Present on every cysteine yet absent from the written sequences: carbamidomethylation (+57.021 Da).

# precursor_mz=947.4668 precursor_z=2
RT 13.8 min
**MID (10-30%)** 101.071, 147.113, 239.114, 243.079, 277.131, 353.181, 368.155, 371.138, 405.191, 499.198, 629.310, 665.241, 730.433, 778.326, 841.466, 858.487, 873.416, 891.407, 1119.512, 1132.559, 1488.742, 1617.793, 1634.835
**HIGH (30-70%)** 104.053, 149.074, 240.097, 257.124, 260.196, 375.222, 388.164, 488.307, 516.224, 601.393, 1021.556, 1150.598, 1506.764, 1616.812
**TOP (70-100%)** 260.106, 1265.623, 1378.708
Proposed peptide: MQQQLDEYQELLDIK (0.99)
Monoisotopic mass: 1892.9190 Da
Backbone bonds with an ion: 13 of 14
Order taken from the database: M1-Q2
Ions assigned: 147.113 y(1) +K; 260.196 y(2) +I; 375.222 y(3) +D; 488.307 y(4) +L; 601.393 y(5) +L; 730.433 y(6) +E; 858.487 y(7) +Q; 1021.556 y(8) +Y; 1150.598 y(9) +E; 1265.623 y(10) +D; 1378.708 y(11) +L; 1506.764 y(12) +Q; 1634.835 y(13) +Q; 260.106 b(2) +MQ; 388.164 b(3) +Q; 516.224 b(4) +Q; 629.310 b(5) +L; 841.466 y(7)-17; 1616.812 y(13)-18; 1617.793 y(13)-17; 243.079 b(2)-17; 371.138 b(3)-17; 499.198 b(4)-17; 257.124 QQ internal; 101.071 Imm-Q; 104.053 Imm-M

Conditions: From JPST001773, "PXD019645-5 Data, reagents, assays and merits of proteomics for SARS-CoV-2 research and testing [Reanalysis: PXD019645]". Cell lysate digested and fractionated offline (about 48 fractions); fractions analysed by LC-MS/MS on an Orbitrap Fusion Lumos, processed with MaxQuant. Protease for the digest: trypsin. Spectra from Orbitrap Fusion Lumos.